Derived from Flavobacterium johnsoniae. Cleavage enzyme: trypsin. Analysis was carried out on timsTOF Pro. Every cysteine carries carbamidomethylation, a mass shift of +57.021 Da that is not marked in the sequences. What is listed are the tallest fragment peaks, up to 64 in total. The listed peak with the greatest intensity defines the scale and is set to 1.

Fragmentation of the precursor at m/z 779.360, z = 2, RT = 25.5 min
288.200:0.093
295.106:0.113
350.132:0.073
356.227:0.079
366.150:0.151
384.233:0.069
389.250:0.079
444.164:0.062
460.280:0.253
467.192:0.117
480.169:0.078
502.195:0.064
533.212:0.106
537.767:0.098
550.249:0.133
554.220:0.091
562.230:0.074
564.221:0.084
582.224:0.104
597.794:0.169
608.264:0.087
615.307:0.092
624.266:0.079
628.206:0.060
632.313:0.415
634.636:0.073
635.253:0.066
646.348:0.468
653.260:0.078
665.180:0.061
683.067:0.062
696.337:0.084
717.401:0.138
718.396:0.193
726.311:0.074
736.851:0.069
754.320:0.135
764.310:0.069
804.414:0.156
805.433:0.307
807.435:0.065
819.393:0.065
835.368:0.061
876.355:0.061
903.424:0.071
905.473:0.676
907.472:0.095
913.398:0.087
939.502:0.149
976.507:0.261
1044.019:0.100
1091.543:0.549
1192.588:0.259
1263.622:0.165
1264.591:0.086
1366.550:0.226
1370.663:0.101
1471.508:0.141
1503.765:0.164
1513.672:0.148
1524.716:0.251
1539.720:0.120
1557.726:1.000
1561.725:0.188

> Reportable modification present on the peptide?
No reportable modification.

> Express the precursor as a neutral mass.
Using (m/z − 1.00728) × 2, the mass is 1556.705 Da.

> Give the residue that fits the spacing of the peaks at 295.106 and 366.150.
Between the peaks lies a gap of 71.044, matching alanine (A), for which the residue mass is 71.037.

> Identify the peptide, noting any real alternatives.
YMATDATSAGEATLR
Conf.: confident

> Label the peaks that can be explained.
{"288.200": "y2", "295.106": "b2", "366.150": "b3", "389.250": "y3", "460.280": "y4", "467.192": "b4", "537.767": "y11-NH3^2", "564.221": "b5-H2O", "582.224": "b5", "632.313": "y13^2", "635.253": "b6-H2O", "646.348": "y6", "653.260": "b6", "717.401": "y7", "726.311": "a7", "754.320": "b7", "804.414": "y8", "905.473": "y9", "976.507": "y10", "1091.543": "y11", "1192.588": "y12", "1263.622": "y13", "1557.726": "precursor"}

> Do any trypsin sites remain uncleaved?
No missed cleavages.